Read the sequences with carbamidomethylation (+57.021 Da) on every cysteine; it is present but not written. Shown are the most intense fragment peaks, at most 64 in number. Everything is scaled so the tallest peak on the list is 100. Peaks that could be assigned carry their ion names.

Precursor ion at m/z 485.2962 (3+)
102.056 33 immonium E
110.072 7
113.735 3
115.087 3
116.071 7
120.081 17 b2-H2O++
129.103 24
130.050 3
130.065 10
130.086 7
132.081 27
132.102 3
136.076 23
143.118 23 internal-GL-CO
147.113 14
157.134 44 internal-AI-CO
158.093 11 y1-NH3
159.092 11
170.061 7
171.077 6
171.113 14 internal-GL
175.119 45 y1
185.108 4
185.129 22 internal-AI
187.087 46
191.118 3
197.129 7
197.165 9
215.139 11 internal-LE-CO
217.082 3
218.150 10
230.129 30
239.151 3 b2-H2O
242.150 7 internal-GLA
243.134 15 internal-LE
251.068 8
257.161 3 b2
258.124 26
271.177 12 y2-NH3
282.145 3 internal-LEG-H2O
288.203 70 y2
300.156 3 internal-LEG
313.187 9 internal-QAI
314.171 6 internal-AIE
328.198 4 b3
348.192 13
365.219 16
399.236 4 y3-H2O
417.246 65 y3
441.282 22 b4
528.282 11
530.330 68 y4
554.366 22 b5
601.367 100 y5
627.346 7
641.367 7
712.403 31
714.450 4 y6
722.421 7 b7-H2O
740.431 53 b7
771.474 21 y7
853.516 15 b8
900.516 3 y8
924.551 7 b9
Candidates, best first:
- KQAILEGLAIELR (99%)
PTMs: none | Calculated mass: 1452.8664 Da | Error: +0.2 ppm | Bonds covered: 11 of 12 | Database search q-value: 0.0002 | Precursor neutral mass: 1452.867 Da

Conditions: Digestion: trypsin. Tandem mass spectra were obtained on Q Exactive.